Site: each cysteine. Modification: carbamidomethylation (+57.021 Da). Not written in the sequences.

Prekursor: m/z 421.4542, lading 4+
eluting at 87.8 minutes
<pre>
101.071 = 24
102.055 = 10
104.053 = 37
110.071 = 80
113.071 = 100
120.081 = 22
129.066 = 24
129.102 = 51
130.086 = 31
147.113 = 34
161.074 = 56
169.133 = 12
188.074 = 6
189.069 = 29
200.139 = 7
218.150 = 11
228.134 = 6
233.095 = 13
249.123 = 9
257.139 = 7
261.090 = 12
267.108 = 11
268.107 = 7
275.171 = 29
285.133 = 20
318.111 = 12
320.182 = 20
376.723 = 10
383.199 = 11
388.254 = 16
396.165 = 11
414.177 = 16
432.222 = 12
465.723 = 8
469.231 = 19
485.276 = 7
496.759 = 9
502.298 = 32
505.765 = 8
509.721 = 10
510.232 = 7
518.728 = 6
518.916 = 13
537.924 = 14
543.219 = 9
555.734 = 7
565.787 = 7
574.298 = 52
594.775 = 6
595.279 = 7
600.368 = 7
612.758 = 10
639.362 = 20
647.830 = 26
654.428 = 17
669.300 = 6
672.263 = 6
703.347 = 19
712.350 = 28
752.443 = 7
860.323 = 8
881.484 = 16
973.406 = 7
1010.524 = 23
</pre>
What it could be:
- AGMEFHEELHNLGAK: 99%
Precursor mass error: -0.3 ppm
Explained intensity: 78%
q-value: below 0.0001
Matched peaks: y1 = 147.113, y2 = 218.150, y3 = 275.171, y4 = 388.254, y5 = 502.298, y6 = 639.362, y6++ = 320.182, y7 = 752.443, y7++ = 376.723, y8 = 881.484, y9 = 1010.524, y9++ = 505.765, y10++ = 574.298, y10+++ = 383.199, y11++ = 647.830, y11+++ = 432.222, y12++ = 712.350, y13+++ = 518.916, y14+++ = 537.924, b2 = 129.066, y1-H2O = 129.102, y1-NH3 = 130.086, y2-H2O = 200.139, y5-NH3 = 485.276, y9-H2O++ = 496.759, y10-NH3++ = 565.787, y12-H2O++ = 703.347, a2 = 101.071, internal-GM-CO = 161.074, internal-GM = 189.069, internal-NL = 228.134, internal-ME-CO = 233.095, internal-FH-CO = 257.139, internal-ME = 261.090, internal-HE = 267.108, internal-FH = 285.133, internal-GME = 318.111, internal-EFH-H2O = 396.165, internal-EFH = 414.177, internal-EFHE = 543.219, E immonium = 102.055, M immonium = 104.053, H immonium = 110.071, F immonium = 120.081

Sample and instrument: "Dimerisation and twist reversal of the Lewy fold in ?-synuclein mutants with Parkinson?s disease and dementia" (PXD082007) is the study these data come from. The sample originates from Homo sapiens. Experimental condition: material: brain; extract: sarkosyl-insoluble fraction; clinical group: Parkinson's disease; method: label-free LC-MS/MS, Q Exactive Plus. The proteins underwent trypsin digestion. Ions fragmented via HCD.